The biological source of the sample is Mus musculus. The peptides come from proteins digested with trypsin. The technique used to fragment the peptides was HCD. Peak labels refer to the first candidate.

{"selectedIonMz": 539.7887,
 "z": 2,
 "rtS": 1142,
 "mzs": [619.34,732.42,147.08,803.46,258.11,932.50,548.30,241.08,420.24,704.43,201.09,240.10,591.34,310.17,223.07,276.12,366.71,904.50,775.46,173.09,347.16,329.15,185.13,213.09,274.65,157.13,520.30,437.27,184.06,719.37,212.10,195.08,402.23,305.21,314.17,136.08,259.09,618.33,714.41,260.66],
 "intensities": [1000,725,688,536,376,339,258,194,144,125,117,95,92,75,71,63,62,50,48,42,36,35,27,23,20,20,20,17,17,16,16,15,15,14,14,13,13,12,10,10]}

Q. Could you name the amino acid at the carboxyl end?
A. Glutamine, Q.

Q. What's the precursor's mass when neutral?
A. That works out to 1077.563 Da: (m/z − 1.00728) × 2.

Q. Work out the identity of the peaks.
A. 147.08: y1; 157.13: int(AL-CO); 173.09: int(AE-CO); 185.13: int(AL); 201.09: int(AE); 258.11: y2-H2O; 259.09: y2-NH3; 276.12: y2; 305.21: cleaved tag; 314.17: int(LAE); 329.15: y3-H2O; 347.16: y3; 420.24: b1; 520.30: a2; 548.30: b2; 591.34: a3; 619.34: b3; 704.43: a4; 714.41: b4-H2O; 732.42: b4; 775.46: a5; 803.46: b5; 904.50: a6; 932.50: b6

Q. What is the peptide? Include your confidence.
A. (tmtpro)-DQALAEQ
Reliability: high, 99%
Alternatives: nothing close